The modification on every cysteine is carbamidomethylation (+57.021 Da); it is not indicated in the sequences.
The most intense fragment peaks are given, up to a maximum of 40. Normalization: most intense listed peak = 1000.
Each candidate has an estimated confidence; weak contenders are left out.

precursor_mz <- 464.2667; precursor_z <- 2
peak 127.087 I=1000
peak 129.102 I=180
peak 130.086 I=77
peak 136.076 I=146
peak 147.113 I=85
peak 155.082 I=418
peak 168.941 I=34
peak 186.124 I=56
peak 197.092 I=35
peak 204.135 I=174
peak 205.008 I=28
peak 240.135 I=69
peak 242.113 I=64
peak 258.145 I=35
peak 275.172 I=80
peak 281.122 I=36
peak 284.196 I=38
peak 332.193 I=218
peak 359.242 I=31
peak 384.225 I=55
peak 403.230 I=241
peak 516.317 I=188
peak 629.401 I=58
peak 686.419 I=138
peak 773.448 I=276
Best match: GPSGLLAGAGK (very high, 99%)
Modifications: none | Chemical formula: C40H70N12O13 | Theoretical neutral mass: 926.5185 Da | Intensity explained: 89% | Bonds covered: 9 of 10 | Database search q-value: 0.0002 | Residues whose order the peaks leave open: G1-P2
Explained peaks: 127.09 a2; 129.10 y1-H2O; 130.09 y1-NH3; 147.11 y1; 155.08 b2; 186.12 y2-H2O; 204.14 y2; 242.11 b3; 258.15 y3-NH3; 275.17 y3; 281.12 b4-H2O; 284.20 int. GLL; 332.19 y4; 403.23 y5; 516.32 y6; 629.40 y7; 686.42 y8; 773.45 y9

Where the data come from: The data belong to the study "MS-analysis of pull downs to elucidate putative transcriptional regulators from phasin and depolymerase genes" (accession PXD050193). Taxon: Cupriavidus necator H16. The sample: strain: Re2058/pCB113 (derived from H16); material: promoter pull-down eluate from crude protein extract; medium: mineral salts medium with canola oil and urea; treatment: promoter DNA pull-down. Protease used: trypsin. Instrument for these spectra: Q Exactive HF. Note that fragments of known charge are reported as if singly charged.